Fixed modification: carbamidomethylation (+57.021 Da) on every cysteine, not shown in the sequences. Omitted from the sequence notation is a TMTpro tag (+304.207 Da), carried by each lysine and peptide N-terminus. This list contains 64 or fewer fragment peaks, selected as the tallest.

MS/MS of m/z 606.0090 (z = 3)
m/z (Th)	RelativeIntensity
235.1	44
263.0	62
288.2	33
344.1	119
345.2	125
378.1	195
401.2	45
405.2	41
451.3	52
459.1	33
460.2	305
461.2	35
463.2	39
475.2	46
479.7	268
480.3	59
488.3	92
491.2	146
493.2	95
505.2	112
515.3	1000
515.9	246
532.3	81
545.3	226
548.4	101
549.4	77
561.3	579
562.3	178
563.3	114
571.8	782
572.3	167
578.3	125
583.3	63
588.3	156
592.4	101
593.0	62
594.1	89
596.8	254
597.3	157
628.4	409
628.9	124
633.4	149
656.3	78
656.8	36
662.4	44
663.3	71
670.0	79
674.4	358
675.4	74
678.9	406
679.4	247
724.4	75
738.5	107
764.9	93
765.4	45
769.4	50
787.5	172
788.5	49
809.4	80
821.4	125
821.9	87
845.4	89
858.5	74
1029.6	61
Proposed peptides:
1. GAEAPDLALLTDGLR, secure, 99%
Precursor mass error: -0.6 ppm
Cleavages seen: 10 of 14
From protein: sulfate adenylyltransferase (KY5_6342c, A0A291QHS1)
Organism: Streptomyces formicae
Order not shown by the fragments: G1-A4, P5-D6
Ion assignments: 288.2 [y2+], 345.2 [y3+], 405.2 [a2+], 460.2 [y4+], 461.2 [y4+ M+1], 479.7 [b7++], 515.3 [b8++], 561.3 [y5+], 571.8 [b9++], 583.3 [y11-H2O++], 592.4 [y11++], 633.4 [b4+], 656.3 [y6-H2O+], 670.0 [b11-H2O++], 674.4 [y6+], 675.4 [y6+ M+1], 678.9 [b11++], 764.9 [b13++], 769.4 [y7-H2O+], 787.5 [y7+], 788.5 [y7+ M+1], 821.4 [b14++], 845.4 [b6+], 858.5 [y8+], 1029.6 [b8+]

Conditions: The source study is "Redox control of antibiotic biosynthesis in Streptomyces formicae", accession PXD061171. The sample under study is from Streptomyces formicae. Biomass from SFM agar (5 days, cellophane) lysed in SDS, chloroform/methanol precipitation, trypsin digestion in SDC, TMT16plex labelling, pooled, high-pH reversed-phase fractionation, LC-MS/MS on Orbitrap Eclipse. The sample: material: whole-cell biomass; medium: SFM agar; time: 5 days growth. Enzymatic digestion was performed using trypsin. MS/MS on Orbitrap Eclipse, fragmentation by CID. The fragment scans are low resolution (about ±0.5 m/z).